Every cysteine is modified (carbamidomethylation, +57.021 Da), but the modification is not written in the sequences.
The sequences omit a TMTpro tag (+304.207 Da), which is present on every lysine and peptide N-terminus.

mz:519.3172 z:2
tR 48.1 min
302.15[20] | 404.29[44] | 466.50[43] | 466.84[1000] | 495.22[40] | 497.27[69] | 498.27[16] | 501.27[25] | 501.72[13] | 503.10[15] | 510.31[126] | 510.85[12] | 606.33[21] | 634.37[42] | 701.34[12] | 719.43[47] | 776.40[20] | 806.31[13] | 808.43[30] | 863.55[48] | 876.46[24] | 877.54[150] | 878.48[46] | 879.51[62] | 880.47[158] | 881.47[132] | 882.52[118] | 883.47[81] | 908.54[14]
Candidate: VTTLGSR
Certainty: 90%
Other candidates: none
Chemical formula: C38[13C]7H81N11[15N]2O14
Monoisotopic mass: 1036.6201 Da
Precursor error: -0.3 ppm
Cleavages seen: 5 of 6
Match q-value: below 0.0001
Observed mass: 1036.620 Da
Stretches of unproven order: none
Ions assigned:
mz,ion
302.15,y3-NH3
404.29,b1
510.31,p-H2O++
606.33,b3
634.37,y6
719.43,b4
776.40,b5
863.55,b6

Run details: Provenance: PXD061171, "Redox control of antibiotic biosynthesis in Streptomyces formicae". The sample was prepared from Streptomyces formicae. Conditions of this sample: material: whole-cell biomass; medium: SFM agar; time: 5 days growth. Enzyme used for proteolysis: trypsin. Spectra from Orbitrap Eclipse, fragmentation method CID. Fragment masses are of low resolution, good to about 0.5 m/z.